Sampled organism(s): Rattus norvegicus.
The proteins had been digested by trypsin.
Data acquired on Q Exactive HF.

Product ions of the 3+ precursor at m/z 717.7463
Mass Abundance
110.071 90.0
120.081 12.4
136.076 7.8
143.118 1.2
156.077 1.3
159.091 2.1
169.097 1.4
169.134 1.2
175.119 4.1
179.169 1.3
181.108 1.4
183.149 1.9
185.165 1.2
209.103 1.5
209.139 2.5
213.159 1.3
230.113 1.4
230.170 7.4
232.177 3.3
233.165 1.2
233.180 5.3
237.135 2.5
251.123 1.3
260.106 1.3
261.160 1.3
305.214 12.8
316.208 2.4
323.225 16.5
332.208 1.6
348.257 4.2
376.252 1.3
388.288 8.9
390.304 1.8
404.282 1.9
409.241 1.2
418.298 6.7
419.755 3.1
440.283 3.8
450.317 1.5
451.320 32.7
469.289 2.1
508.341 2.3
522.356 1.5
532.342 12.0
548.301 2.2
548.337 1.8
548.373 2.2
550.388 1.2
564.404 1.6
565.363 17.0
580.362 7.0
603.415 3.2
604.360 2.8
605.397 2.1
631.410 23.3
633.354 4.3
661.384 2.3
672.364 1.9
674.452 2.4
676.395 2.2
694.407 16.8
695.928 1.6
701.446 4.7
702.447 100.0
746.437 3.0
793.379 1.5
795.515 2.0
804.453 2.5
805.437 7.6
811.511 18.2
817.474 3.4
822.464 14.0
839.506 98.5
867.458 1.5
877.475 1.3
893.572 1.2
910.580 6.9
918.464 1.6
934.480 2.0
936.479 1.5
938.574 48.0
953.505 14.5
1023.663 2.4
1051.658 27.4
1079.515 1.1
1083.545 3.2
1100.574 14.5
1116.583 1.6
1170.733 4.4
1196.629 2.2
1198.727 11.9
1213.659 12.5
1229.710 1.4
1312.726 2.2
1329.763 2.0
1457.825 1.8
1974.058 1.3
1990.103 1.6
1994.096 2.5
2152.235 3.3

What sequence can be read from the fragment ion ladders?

The neutral mass is 2150.217 Da for the 3+ precursor at m/z 717.7463.

Reading the y ions from the C-terminus, with water plus a proton (19.018) as the start:
y1 451.320: +432.302 = K(+304.21)
y2 565.363: +114.043 = N
y3 694.407: +129.044 = E
y4 822.464: +128.057 = Q
y5 953.505: +131.041 = M
y6 1100.574: +147.069 = F
y7 1213.659: +113.085 = L/I
y8 1312.726: +99.067 = V
Last y -> MH+ (whole peptide): 838.50 = a stretch that the mass alone does not identify

b-ion ladder, read starting at the N-terminus, from a single proton (1.007):
b1 418.298: +417.291 = L/I with the terminal +304.21
b2 532.342: +114.044 = N
b3 631.410: +99.068 = V
b4 702.447: +71.037 = A
b5 839.506: +137.059 = H
b6 938.574: +99.068 = V
b7 1051.658: +113.084 = L/I
b8 1198.727: +147.069 = F
b9 1329.763: +131.036 = M
b10 1457.825: +128.062 = Q
Between the last b ion and the whole peptide (MH+ - H2O): 675.39 = a stretch that the mass alone does not identify

The peptide that matches is (+304.21)-LNVAHVLFMQENK(+304.21), with a calculated mass of 2150.217 Da. The steps do not tell L from I, so the letters chosen there are not shown by the ladders.

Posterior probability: 99%
Annotation: 110.071: Imm-H | 120.081: Imm-F | 181.108: int(AH-CO) | 185.165: int(VL-CO) | 209.103: int(AH) | 209.139: int(HV-CO) | 213.159: int(VL) | 233.165: int(LF-CO) | 237.135: int(HV) | 260.106: int(MQ) | 261.160: int(LF) | 305.214: intact tag | 390.304: a1 | 418.298: b1 | 451.320: y1 | 532.342: b2 | 548.337: y2-NH3 | 565.363: y2 | 603.415: a3 | 631.410: b3 | 674.452: a4 | 676.395: y3-H2O | 694.407: y3 | 702.447: b4 | 804.453: y4-H2O | 805.437: y4-NH3 | 811.511: a5 | 822.464: y4 | 839.506: b5 | 910.580: a6 | 936.479: y5-NH3 | 938.574: b6 | 953.505: y5 | 1023.663: a7 | 1051.658: b7 | 1083.545: y6-NH3 | 1100.574: y6 | 1170.733: a8 | 1196.629: y7-NH3 | 1198.727: b8 | 1213.659: y7 | 1312.726: y8 | 1329.763: b9 | 1457.825: b10